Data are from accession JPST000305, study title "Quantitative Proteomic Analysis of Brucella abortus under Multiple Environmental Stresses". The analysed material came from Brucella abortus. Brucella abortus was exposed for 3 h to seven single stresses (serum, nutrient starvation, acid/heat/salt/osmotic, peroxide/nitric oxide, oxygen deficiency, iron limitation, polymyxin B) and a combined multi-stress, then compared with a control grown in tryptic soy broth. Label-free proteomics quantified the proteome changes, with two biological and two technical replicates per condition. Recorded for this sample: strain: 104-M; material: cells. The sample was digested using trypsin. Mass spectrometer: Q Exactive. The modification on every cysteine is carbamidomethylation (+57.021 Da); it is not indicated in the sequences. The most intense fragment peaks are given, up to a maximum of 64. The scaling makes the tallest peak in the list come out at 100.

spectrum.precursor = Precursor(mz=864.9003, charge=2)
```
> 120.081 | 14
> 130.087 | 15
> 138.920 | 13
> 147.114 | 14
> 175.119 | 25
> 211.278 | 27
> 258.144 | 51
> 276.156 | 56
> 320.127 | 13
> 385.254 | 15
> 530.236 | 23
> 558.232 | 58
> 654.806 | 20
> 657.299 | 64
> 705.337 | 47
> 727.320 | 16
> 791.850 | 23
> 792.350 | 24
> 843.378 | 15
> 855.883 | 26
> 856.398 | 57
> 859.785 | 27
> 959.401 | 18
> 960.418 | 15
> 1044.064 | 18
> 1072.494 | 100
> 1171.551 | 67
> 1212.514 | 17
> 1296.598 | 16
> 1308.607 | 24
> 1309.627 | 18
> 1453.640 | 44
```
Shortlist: {"FGDTHVLCTASLEEK, carrying a sodium ion in place of a proton (+21.982 Da) at an undetermined site": 0.90}
Organism: Brucella abortus
Neutral mass: 1727.786 Da
What each peak is:
1072.494	y9
1171.551	y10
657.299	b6
558.232	b5
856.398	precursor-NH3^2
276.156	y2
258.144	y2-H2O
705.337	y12^2
1453.640	b13
855.883	precursor-H2O^2
792.350	b14^2+i
1308.607	y11
791.850	b14^2
530.236	a5
654.806	y11^2
959.401	y8
727.320	b13^2
130.087	y1-NH3
147.114	y1
120.081	Imm-F
320.127	b3